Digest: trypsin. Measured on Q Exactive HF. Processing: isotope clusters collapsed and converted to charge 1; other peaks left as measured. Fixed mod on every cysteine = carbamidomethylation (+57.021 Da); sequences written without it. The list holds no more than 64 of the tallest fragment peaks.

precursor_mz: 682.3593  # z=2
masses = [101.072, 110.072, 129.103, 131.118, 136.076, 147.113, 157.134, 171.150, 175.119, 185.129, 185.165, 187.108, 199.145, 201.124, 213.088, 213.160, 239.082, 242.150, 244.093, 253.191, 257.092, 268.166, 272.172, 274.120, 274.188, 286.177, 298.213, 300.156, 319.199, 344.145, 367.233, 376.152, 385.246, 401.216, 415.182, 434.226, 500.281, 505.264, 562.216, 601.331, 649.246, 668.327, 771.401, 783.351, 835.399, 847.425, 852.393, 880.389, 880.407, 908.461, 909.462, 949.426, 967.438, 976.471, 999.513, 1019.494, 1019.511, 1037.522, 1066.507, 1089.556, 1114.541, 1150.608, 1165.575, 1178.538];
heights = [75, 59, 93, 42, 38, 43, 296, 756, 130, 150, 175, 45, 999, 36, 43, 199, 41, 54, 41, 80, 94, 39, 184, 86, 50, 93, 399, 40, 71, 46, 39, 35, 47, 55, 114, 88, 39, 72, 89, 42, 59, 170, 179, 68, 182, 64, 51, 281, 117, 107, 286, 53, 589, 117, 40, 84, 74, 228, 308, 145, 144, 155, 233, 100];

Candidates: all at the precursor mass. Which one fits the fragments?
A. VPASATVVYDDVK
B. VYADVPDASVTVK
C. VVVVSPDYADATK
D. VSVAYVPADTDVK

Answer C: VVVVSPDYADATK.

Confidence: 99%
Identified fragments: b2+ = 199.145, a2+ = 171.150, y9+ = 967.438, b3+ = 298.213, y10+ = 1066.507, y11+ = 1165.575, y6+ = 668.327, y8+ = 880.407, VVS internal = 286.177, y1-H2O+ = 129.103, PDYAD internal = 562.216, y4+ = 434.226, y5+ = 505.264, y3+ = 319.199, y7+ = 783.351, y9-H2O+ = 949.426, VVVS internal = 385.246, VS internal = 187.108, y1+ = 147.113, PD internal = 213.088, VVS-H2O internal = 268.166, Imm-Y = 136.076, PDY internal = 376.152